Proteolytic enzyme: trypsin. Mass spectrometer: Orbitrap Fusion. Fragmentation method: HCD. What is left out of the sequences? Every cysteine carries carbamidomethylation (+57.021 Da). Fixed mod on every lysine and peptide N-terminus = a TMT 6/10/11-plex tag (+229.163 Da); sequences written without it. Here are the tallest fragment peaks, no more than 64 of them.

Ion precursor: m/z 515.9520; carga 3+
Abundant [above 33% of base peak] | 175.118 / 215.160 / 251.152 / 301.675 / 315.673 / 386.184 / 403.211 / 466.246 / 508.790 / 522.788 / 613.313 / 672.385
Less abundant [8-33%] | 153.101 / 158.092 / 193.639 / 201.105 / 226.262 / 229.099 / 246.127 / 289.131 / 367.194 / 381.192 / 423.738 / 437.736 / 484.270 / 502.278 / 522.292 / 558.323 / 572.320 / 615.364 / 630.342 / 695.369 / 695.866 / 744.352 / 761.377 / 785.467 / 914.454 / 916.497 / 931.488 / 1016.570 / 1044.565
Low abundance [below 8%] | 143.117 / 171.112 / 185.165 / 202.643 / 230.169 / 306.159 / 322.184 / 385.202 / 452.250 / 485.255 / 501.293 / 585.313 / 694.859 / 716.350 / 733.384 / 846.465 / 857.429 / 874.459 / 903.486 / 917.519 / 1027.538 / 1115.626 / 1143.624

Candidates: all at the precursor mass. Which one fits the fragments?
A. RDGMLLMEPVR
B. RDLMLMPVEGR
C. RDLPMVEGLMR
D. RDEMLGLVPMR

The answer is D.

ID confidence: high
What each peak is:
143.117 internal LG-CO
158.092 y1-NH3
171.112 internal LG
175.118 y1
193.639 b1^2
201.105 internal PM-CO
229.099 internal PM
230.169 whole tag
251.152 b2^2
289.131 y2-NH3
306.159 y2
315.673 b3^2
381.192 b4^2
385.202 y3-H2O
386.184 y3-NH3
403.211 y3
437.736 b5^2
466.246 b6^2
484.270 b2-NH3
485.255 y4-NH3
501.293 b2
502.278 y4
522.788 b7^2
572.320 b8^2
613.313 b3-NH3
615.364 y5
630.342 b3
672.385 y6
733.384 a4
744.352 b4-NH3
761.377 b4
785.467 y7
846.465 a5
857.429 b5-NH3
874.459 b5
903.486 a6
914.454 b6-NH3
916.497 y8
931.488 b6
1016.570 a7
1027.538 b7-NH3
1044.565 b7
1143.624 b8